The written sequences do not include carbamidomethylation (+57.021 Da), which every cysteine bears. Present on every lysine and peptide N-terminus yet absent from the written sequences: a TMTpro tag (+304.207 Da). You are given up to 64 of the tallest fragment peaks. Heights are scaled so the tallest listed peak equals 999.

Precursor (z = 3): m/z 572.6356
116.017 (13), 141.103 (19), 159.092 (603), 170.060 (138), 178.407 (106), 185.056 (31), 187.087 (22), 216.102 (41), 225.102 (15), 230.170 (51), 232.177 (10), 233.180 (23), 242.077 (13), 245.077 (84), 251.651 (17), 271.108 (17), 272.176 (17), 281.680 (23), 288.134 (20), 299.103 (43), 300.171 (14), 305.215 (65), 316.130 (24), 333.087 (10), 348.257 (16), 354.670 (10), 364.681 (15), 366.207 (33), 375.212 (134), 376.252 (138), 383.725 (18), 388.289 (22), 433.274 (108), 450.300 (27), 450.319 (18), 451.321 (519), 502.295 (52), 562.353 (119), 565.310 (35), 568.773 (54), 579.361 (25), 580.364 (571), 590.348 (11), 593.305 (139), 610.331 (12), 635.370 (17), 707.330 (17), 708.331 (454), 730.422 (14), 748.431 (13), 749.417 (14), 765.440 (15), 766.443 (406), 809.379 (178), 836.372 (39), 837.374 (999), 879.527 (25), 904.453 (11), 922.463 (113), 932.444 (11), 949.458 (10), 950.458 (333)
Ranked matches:
* AGCDEIWEK 99%
Modified residues: only the fixed ones
Chemical formula: C63[13C]14H120N14[15N]4O23S
Backbone bonds with an ion: 8 of 8
Observed mass: 1714.885 Da
Order taken from the database: none
What each peak is: {"Imm-W": 159.092, "int. DE": 245.077, "int. IW-CO": 272.176, "y(2)-H2O++": 281.680, "int. WE-CO": 288.134, "int. IW": 300.171, "tag ion": 305.215, "int. WE": 316.130, "int. GCD": 333.087, "a(1)": 348.257, "y(3)-NH3++": 375.212, "b(1)": 376.252, "y(3)++": 383.725, "b(2)": 433.274, "y(1)": 451.321, "y(2)-H2O": 562.353, "a(3)": 565.310, "y(2)": 580.364, "b(3)": 593.305, "b(4)": 708.331, "y(3)-H2O": 748.431, "y(3)-NH3": 749.417, "y(3)": 766.443, "a(5)": 809.379, "b(5)": 837.374, "y(4)": 879.527, "a(6)": 922.463, "b(6)-H2O": 932.444, "b(6)": 950.458}

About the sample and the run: Taxonomy: Homo sapiens. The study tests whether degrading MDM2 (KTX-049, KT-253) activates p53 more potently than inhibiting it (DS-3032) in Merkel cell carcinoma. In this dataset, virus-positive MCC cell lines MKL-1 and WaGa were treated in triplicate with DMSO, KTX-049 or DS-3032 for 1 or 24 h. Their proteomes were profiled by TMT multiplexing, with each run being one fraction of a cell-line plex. Peptides were generated by digestion with trypsin. Peptides were fragmented with HCD and the spectra were recorded on Orbitrap Fusion Lumos.